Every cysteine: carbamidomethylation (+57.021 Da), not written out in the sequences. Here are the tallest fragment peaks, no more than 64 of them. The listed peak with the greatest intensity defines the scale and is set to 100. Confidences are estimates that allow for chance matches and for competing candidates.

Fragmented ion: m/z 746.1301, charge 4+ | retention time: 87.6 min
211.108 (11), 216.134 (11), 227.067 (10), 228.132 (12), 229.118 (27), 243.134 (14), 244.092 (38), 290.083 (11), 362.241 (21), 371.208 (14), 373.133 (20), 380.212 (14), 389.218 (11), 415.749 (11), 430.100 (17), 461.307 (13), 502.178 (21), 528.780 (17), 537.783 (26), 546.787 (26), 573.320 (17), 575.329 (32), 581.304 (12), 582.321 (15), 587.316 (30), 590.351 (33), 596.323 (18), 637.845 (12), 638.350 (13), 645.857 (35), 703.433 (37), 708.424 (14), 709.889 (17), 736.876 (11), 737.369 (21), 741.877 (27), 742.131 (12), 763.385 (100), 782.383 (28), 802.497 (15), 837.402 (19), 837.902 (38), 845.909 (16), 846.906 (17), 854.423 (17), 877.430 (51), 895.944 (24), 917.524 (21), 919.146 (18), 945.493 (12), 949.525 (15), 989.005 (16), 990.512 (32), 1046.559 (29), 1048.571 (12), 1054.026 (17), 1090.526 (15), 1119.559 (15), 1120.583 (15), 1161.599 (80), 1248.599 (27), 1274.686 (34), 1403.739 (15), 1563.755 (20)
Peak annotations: 362.241 y3, 461.307 y4, 590.351 y5, 703.433 y6, 802.497 y7, 917.524 y8, 1046.559 y9, 1161.599 y10, 581.304 y10²⁺, 1274.686 y11, 637.845 y11²⁺, 1403.739 y12, 1563.755 y13, 782.383 y13²⁺, 895.944 y15²⁺, 945.493 y16²⁺, 989.005 y17²⁺, 229.118 b2, 389.218 b7²⁺, 546.787 b10²⁺, 596.323 b11²⁺, 645.857 b12²⁺, 709.889 b13²⁺, 854.423 b15²⁺, 1090.526 b19²⁺, 573.320 y5-NH3, 837.402 y14-H2O²⁺, 837.902 y14-NH3²⁺, 211.108 b2-H2O, 575.329 b5-H2O, 380.212 b7-H2O²⁺, 537.783 b10-H2O²⁺, 587.316 b11-H2O²⁺, 845.909 b15-NH3²⁺, 741.877 precursor-NH3⁴⁺, 216.134 int SK, 228.132 int VQ, 243.134 int EI, 290.083 int CE, 638.350 y11²⁺+i, 742.131 precursor-NH3⁴⁺+i
Top hit: EVVKHPSVESVVQCEIDEDVIEVSKK (confident)
Molecular formula: C128H213N33O46S | Error: -5.0 ppm | Cleavages seen: 17 of 25 | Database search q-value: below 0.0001 | Neutral mass: 2980.491 Da | Stretches of unproven order: E1-V2, V3-S7, V8-E9, S24-K26

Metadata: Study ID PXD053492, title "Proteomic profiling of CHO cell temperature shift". The biological source of the sample is Cricetulus griseus. Sample conditions: strain: CHO-K1 (monoclonal antibody producing); material: cells; medium: SFM-II; treatment: 37 °C (no shift). The proteins had been digested by trypsin. Acquisition details: instrument Orbitrap Eclipse, fragmentation HCD.